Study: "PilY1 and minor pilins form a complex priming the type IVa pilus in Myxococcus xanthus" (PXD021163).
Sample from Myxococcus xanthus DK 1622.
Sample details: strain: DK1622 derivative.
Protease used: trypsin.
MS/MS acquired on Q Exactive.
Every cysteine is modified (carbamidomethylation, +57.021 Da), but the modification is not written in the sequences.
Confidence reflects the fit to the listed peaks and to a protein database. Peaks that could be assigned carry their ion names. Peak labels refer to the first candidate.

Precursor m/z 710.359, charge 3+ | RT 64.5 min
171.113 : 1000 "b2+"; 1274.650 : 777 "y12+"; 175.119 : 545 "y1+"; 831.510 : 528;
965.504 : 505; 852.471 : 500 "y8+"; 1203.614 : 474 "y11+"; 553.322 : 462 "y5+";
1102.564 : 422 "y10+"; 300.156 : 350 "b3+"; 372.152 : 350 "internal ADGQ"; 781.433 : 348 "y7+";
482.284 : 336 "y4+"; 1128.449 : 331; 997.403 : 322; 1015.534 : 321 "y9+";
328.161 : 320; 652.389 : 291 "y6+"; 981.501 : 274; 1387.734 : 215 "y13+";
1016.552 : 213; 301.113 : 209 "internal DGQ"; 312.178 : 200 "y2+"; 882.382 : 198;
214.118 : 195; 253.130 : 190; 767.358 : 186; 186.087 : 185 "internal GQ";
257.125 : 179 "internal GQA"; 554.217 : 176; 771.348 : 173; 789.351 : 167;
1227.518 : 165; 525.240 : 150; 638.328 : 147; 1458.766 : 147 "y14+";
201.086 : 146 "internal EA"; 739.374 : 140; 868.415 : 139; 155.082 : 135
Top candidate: AVEADGQAIATSYAEVAGLHR
Confidence: high, 99%
PTMs: none
Elemental formula: C91H145N27O32
Calculated mass: 2128.0549 Da
Matched intensity: 62%
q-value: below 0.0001
Protein's organism: Myxococcus xanthus
Order taken from the database: A1-V2, A4-Q7, G18-L19